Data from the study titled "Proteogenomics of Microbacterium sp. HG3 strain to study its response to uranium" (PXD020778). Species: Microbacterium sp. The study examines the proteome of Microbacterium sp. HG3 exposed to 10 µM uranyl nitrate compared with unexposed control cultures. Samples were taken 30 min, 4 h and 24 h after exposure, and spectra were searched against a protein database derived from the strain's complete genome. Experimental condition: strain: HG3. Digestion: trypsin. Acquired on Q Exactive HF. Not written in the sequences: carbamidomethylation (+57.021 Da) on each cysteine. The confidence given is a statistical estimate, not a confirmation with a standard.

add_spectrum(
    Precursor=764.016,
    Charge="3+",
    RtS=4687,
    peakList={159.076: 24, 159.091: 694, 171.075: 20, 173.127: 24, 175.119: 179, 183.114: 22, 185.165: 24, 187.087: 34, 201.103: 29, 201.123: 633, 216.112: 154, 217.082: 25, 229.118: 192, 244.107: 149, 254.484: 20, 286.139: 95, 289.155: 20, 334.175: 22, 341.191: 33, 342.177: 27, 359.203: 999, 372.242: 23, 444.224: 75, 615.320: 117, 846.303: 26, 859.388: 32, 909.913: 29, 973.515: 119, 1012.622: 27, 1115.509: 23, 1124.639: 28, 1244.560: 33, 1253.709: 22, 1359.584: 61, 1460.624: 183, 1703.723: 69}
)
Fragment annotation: 159.091 [immonium W] | 175.119 [y1] | 201.123 [a2] | 216.112 [internal GW-CO] | 217.082 [internal TD] | 229.118 [b2] | 244.107 [internal GW] | 286.139 [b3] | 341.191 [y3-H2O] | 342.177 [y3-NH3] | 359.203 [y3] | 615.320 [internal PFRVD] | 909.913 [y15++] | 973.515 [y8]
Best hit: DLGWTDEQQEDPFRVDPSR
Confidence: high
Modified residues: none
Calculated monoisotopic mass: 2289.0298 Da
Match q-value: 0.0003
Neutral mass: 2289.026 Da